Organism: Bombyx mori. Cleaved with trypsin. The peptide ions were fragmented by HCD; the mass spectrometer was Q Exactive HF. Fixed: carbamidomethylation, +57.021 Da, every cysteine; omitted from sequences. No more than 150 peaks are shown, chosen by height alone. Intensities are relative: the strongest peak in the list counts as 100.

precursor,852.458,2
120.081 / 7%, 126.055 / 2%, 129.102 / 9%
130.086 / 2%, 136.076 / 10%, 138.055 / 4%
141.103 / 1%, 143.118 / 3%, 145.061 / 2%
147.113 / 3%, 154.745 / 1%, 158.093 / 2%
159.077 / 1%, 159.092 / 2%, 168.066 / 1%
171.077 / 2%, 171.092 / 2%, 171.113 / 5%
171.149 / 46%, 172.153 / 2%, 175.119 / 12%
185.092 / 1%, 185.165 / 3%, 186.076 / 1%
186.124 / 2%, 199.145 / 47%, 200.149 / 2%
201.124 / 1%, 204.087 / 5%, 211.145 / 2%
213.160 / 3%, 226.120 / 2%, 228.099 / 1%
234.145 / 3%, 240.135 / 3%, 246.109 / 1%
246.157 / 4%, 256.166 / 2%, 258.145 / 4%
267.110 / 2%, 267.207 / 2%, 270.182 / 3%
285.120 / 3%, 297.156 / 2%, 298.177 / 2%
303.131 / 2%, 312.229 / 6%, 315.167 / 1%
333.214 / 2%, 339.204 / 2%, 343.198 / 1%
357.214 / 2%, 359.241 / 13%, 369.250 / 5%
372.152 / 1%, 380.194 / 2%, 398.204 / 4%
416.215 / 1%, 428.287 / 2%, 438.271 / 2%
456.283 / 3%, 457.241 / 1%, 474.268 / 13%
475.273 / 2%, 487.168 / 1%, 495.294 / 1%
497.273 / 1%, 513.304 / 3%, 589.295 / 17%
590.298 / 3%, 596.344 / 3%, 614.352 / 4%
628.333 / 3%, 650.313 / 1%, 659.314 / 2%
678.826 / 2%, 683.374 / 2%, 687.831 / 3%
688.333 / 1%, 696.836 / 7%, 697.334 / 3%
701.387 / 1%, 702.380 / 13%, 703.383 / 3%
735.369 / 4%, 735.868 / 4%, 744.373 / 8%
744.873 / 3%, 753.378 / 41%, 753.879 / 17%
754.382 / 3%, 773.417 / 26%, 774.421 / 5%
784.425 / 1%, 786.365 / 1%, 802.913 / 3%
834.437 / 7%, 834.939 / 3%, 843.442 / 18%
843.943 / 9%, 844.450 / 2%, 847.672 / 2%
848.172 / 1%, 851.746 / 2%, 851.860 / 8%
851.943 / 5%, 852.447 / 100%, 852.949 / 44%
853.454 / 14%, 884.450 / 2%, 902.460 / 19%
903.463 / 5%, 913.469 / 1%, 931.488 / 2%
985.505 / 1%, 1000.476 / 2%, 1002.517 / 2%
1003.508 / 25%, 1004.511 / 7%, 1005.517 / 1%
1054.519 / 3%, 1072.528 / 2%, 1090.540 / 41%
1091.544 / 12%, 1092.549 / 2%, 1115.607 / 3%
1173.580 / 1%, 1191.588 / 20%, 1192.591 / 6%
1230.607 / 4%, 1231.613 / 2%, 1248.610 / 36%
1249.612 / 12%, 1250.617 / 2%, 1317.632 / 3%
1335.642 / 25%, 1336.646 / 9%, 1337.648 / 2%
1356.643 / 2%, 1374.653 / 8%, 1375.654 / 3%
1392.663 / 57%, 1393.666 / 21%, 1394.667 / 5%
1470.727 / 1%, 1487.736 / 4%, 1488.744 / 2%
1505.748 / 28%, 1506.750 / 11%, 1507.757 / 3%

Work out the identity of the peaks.
y1 175.119, y2 246.157, y3 359.241, y4 474.268, y5 589.295, y6 702.380, y7 773.417, y8 902.460, y9 1003.508, y10 1090.540, y11 1191.588, y12 1248.610, y13 1335.642, y14 1392.663, y14++ 696.836, y15 1505.748, y15++ 753.378, y16++ 802.913, b2 199.145, b3 312.229, b4 369.250, b5 456.283, b6 513.304, b7 614.352, b8 701.387, b11 1002.517, b12 1115.607, y1-NH3 158.093, y4-NH3 457.241, y8-H2O 884.450, y9-H2O 985.505, y10-H2O 1072.528, y11-H2O 1173.580, y13-H2O 1317.632, y13-H2O++ 659.314, y14-H2O 1374.653, y14-H2O++ 687.831, y15-H2O 1487.736, y15-H2O++ 744.373, b5-H2O 438.271, b6-H2O 495.294, b7-H2O 596.344, b8-H2O 683.374, b9-H2O 784.425, b10-H2O 913.469, a2 171.149, a5 428.287, parent-H2O++ 843.442, parent++ 852.447, internal LG-CO 143.118, internal GS 145.061, internal GT 159.077, internal LG 171.113, internal VL-CO 185.165, internal VL 213.160, internal SGT-H2O 228.099, internal LGS-H2O 240.135, internal SGT 246.109, internal LGS 258.145, internal VLG 270.182, internal GSGT 303.131, internal LGSG 315.167, internal VLGS 357.214, a2 isotope 172.153, b2 isotope 200.149, y4 isotope 475.273, y5 isotope 590.298, y14-H2O++ isotope 688.333, y14++ isotope 697.334, y6 isotope 703.383, y15-H2O++ isotope 744.873, y15++ isotope 753.879, y15++ 2nd isotope 754.382, y7 isotope 774.421, parent-H2O++ isotope 843.943, parent-H2O++ 2nd isotope 844.450, parent++ isotope 852.949, parent++ 2nd isotope 853.454, y8 isotope 903.463, y9 isotope 1004.511, y9 2nd isotope 1005.517, y10 isotope 1091.544, y10 2nd isotope 1092.549, y11 isotope 1192.591, y12 isotope 1249.612, y12 2nd isotope 1250.617, y13 isotope 1336.646, y13 2nd isotope 1337.648, y14-H2O isotope 1375.654, y14 isotope 1393.666, y14 2nd isotope 1394.667, y15-H2O isotope 1488.744, y15 isotope 1506.750, y15 2nd isotope 1507.757

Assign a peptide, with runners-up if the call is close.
{"VVLGSGTSTEAIDDLAR": 0.99}